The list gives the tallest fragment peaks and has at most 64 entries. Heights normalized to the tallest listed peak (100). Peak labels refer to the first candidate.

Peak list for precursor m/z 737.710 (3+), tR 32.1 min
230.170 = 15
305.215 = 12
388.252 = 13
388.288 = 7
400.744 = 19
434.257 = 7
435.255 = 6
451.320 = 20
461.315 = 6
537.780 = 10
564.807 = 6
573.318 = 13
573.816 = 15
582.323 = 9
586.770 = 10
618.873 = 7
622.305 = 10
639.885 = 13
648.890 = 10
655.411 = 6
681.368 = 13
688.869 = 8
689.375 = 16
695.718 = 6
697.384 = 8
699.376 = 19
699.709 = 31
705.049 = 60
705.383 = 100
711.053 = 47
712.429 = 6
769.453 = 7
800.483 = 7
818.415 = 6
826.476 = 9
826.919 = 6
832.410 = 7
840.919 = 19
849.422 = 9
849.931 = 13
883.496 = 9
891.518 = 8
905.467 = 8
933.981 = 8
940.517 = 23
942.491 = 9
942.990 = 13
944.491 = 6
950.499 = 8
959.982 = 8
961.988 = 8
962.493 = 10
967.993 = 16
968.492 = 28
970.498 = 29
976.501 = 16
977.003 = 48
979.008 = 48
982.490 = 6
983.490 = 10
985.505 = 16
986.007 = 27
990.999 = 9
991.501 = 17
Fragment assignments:
y(1) +K[+304.2071] 451.320
y(3) +GF 655.411
y(4) +G 712.429
y(5) +G 769.453
y(6) +G 826.476
y(7) +G 883.496
y(8) +G 940.517
b(1) +[+304.2071]-R 461.315
b(6)(2+) 586.770
y(14)-98(2+) 826.919
b(4)-98 800.483
b(4)-98(2+) 400.744
b(6)-98(2+) 537.780
precursor-98(3+) 705.049
tag ion 305.215
precursor-98(3+) 13C 705.383
Proposed peptide: [+304.2071]-RRNS[+79.9663]C[+57.0215]NVGGGGGGFK[+304.2071] (prob. 0.99)
Elemental formula: C76[13C]14H150N27[15N]4O29PS; Share of listed intensity explained: 31%; Protein's organism: Homo sapiens; Precursor neutral mass: 2210.108 Da; Order taken from the database: R2-N6, G13-F14

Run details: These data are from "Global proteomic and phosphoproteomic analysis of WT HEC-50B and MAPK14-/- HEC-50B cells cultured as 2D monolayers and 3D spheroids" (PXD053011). organism=Homo sapiens. Experimental condition: strain: HEC-50B; material: cells; time: 12 days culture; extract: phosphopeptides (Fe-NTA enrichment); mixed conditions: wild type and MAPK14 knockout, 2D monolayer and 3D spheroid; fraction: 4. Enzyme used for proteolysis: trypsin. The fragmentation method was HCD, and the measurements were made on Orbitrap Exploris 480.